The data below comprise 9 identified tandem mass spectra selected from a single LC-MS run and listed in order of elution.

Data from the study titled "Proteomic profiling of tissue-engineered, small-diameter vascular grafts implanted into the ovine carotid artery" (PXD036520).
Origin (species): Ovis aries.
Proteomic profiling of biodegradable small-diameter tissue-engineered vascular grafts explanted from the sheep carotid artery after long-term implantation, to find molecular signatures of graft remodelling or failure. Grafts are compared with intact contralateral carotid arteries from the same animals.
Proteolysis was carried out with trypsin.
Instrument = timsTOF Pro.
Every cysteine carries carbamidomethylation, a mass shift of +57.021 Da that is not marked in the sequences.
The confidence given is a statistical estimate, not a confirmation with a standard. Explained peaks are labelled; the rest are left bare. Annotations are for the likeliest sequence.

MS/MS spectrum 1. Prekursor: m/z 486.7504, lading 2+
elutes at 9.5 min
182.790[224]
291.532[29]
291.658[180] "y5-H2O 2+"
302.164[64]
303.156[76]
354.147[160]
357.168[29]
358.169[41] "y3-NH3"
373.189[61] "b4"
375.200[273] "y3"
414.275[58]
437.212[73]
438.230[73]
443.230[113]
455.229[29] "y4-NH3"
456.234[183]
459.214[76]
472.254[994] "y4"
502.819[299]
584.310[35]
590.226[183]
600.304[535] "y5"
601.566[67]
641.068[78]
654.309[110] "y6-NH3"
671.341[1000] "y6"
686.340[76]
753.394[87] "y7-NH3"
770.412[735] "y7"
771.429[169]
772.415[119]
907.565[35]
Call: AMVAQPAER (0.99)
Neutral mass: 971.486 Da

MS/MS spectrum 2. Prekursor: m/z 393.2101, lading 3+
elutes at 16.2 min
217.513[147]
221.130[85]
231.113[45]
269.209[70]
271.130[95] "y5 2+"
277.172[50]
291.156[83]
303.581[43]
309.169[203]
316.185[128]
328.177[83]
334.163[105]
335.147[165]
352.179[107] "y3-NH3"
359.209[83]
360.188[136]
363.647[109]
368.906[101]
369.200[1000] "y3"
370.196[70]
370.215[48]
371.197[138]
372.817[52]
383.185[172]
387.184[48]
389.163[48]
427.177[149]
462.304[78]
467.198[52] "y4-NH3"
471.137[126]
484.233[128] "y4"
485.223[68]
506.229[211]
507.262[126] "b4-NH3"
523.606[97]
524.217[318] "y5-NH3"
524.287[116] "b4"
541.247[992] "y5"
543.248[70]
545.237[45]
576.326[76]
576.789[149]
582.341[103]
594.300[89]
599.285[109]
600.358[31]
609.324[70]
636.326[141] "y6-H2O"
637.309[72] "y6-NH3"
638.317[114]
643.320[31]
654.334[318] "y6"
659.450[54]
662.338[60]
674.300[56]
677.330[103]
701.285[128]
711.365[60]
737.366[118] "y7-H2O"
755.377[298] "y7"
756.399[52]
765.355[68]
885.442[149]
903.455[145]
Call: FKFTIGDHGR (0.99)
Neutral mass: 1176.608 Da

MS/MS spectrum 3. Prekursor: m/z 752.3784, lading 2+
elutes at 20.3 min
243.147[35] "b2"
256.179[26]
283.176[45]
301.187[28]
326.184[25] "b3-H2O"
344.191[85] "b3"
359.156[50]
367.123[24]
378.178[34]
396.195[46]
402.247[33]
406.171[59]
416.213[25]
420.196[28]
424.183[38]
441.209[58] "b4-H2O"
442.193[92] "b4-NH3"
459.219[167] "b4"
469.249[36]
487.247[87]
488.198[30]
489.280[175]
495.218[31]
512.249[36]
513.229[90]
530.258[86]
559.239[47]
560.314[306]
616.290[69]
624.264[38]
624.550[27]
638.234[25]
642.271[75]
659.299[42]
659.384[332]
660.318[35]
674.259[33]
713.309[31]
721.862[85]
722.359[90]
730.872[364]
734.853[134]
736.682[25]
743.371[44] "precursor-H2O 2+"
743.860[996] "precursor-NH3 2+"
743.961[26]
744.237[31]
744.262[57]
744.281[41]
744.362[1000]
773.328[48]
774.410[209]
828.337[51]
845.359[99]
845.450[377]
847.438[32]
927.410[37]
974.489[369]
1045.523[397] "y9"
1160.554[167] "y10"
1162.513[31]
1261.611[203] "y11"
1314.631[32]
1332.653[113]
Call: KNTDSKNNLNAER (0.90)
Neutral mass: 1502.742 Da

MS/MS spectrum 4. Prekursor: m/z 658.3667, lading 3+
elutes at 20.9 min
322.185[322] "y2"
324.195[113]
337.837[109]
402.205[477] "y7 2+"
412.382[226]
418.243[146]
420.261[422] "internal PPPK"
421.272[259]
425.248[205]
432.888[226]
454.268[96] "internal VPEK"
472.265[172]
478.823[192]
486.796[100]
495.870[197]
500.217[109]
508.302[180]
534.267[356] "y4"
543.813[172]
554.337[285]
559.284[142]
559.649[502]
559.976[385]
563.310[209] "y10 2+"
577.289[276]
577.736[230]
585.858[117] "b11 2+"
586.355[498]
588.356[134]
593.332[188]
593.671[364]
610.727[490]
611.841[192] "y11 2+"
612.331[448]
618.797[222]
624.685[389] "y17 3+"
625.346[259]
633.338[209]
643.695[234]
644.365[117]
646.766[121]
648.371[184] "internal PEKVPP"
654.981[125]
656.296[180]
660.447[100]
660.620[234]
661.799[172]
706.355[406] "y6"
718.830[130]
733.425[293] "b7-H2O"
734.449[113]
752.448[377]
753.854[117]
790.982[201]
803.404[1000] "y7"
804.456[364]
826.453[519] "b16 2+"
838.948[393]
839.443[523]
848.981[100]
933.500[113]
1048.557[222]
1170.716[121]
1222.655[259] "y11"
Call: TPVPEKVPPPKPATPDFR (0.90)
Neutral mass: 1972.078 Da

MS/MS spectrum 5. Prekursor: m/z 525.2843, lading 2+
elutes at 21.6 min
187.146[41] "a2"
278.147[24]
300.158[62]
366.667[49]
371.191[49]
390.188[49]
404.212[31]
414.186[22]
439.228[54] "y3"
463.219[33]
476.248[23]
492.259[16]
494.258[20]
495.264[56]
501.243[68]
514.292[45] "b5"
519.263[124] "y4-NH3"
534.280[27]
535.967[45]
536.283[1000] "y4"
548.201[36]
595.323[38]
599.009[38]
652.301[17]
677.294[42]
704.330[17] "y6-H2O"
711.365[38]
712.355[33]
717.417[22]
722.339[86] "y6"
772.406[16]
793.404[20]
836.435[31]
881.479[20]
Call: TLLADPTYR (0.85)
Neutral mass: 1048.554 Da

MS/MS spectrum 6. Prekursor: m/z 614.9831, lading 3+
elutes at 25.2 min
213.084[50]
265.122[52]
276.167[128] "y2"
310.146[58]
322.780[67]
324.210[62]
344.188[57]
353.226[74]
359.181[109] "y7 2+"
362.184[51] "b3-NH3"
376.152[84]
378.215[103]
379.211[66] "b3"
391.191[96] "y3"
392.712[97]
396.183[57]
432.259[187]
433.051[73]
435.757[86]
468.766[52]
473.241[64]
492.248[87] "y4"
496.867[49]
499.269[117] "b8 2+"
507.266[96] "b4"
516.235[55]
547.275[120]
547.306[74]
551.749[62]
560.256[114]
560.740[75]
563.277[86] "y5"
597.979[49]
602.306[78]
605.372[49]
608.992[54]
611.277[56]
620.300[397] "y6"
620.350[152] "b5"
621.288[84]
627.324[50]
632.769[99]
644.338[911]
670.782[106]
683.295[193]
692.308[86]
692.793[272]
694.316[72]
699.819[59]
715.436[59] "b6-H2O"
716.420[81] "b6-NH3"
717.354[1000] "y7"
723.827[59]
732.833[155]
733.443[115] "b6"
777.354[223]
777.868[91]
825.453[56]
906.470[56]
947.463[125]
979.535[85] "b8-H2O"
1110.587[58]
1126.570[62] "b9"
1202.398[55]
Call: QHLQLLYTEPGATDTR (0.99)
Neutral mass: 1841.927 Da

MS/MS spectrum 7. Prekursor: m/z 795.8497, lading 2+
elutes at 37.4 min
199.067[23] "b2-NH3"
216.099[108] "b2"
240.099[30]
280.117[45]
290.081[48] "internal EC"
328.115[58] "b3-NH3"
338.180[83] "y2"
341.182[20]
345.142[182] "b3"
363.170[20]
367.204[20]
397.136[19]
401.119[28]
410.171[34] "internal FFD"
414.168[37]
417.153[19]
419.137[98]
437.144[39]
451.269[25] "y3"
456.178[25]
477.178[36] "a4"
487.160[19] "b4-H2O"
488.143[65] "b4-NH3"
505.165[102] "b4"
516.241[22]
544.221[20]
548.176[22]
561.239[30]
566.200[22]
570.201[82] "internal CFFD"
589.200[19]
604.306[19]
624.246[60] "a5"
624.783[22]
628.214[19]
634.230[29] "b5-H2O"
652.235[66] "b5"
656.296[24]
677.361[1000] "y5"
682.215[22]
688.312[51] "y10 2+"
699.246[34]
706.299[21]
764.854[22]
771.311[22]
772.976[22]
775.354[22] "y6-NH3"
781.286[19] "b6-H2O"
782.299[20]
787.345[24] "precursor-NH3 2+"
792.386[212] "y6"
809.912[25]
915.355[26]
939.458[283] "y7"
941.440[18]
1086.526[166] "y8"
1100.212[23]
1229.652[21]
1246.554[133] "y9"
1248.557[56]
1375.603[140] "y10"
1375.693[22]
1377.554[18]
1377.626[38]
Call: SQECFFDPELYR (0.99)
Neutral mass: 1589.685 Da

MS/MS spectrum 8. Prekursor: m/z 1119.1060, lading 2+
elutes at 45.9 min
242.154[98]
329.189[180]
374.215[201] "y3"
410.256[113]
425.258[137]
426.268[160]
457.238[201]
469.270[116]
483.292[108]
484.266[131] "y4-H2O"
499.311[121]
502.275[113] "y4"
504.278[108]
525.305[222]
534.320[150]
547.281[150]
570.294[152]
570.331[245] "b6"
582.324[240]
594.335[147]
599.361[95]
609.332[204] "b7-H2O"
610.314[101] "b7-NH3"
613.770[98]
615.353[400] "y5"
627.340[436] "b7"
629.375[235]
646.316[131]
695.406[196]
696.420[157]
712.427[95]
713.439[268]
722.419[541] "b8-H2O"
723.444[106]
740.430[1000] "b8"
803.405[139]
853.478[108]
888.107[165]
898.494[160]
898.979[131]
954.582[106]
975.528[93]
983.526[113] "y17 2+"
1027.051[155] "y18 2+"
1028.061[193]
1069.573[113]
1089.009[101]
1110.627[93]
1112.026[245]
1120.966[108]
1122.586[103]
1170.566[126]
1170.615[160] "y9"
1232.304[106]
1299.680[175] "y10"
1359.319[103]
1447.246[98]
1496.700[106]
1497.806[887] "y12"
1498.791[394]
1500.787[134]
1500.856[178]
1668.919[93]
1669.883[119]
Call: LASGLQGLPTELQWQLQQAR (0.99)
Neutral mass: 2236.197 Da

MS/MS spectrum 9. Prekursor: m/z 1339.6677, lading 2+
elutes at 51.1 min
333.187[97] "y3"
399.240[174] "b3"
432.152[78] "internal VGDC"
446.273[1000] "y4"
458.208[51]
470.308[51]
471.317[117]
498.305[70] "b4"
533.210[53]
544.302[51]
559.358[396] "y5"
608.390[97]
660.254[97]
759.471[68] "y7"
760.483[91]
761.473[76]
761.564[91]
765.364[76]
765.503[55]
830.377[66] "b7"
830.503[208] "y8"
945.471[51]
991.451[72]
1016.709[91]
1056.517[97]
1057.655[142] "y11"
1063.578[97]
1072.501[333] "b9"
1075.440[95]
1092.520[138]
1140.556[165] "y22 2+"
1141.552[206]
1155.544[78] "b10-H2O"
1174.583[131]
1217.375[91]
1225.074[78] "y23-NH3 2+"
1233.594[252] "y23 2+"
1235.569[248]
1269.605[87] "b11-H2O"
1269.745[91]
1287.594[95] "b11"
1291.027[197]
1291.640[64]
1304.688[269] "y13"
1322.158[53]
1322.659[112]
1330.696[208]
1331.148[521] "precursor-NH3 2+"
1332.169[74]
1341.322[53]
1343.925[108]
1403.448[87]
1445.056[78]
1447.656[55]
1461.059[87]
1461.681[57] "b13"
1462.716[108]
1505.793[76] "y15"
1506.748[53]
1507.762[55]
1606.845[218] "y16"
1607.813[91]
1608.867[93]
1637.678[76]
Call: VLWVGDCELTNSSCGGLASLLLASR (0.99)
Neutral mass: 2677.321 Da